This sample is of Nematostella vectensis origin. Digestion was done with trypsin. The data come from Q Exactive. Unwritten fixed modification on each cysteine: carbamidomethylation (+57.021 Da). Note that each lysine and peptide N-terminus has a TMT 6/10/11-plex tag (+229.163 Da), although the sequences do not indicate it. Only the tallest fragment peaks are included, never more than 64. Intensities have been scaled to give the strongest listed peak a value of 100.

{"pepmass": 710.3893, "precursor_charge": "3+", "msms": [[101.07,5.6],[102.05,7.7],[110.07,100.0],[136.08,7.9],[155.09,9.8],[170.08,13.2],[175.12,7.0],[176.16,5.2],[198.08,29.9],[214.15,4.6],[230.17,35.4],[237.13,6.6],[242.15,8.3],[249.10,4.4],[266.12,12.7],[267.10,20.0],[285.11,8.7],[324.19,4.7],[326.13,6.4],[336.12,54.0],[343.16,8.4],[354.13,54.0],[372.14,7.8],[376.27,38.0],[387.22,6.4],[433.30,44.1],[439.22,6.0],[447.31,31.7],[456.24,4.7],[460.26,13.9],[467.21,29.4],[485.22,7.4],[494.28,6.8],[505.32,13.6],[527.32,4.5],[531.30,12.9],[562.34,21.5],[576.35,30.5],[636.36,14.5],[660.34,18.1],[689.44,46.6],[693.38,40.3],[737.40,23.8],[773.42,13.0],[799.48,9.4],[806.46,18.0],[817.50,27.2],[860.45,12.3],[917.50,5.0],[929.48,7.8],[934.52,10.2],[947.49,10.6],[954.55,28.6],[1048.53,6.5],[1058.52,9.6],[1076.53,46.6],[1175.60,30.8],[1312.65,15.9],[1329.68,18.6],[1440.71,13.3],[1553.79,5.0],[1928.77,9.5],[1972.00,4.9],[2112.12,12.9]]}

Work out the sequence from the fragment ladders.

The 3+ precursor at m/z 710.3893 corresponds to a neutral mass of 2128.146 Da.

y series read C-terminus first; origin at water plus a proton (19.018):
y1 376.27: +357.25 = K(+229.16)
y2 447.31: +71.04 = A
y3 576.35: +129.04 = E
y4 689.44: +113.09 = L/I
y5 817.50: +128.06 = Q
y6 954.55: +137.05 = H
Step from the final y ion to the whole peptide (MH+): 1174.60 = a gap (residues unknown)

b series, reading in from the N-terminus, initial value a proton (1.007):
b 531.30: +530.29 = a gap (residues unknown)
b 660.34: +129.04 = E
b 773.42: +113.08 = L/I
b 860.45: +87.03 = S
b 947.49: +87.04 = S
b 1076.53: +129.04 = a gap consistent with E
b 1175.60: +99.07 = V
b 1312.65: +137.05 = H
b 1440.71: +128.06 = Q
b 1553.79: +113.08 = L/I
Gap from the last b ion to MH+ - H2O: 557.35 = a gap (residues unknown)

The steps fix [530.29 Da]ELSS[129.04 Da]VHQLEAK, where a mass stands for residues that they leave open. Mass does not tell L from I, so L stands for either.

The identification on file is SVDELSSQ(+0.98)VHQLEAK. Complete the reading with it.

530.29: (+229.16)-SVD, 530.290 by calculation
129.04: Q(+0.98), 129.043 by calculation
The whole peptide comes to 2128.142 Da, against 2128.146 measured.

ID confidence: 0.99
Fragment ions: 101.07 Imm-Q, 102.05 Imm-E, 110.07 Imm-H, 214.15 int. QL-CO, 230.17 whole tag, 237.13 int. VH, 242.15 int. QL, 266.12 int. HQ, 376.27 y1, 447.31 y2, 527.32 y7++, 531.30 b3, 576.35 y3, 660.34 b4, 689.44 y4, 773.42 b5, 799.48 y5-H2O, 817.50 y5, 860.45 b6, 929.48 b7-H2O, 947.49 b7, 954.55 y6, 1048.53 a8, 1058.52 b8-H2O, 1076.53 b8, 1175.60 b9, 1312.65 b10, 1440.71 b11, 1553.79 b12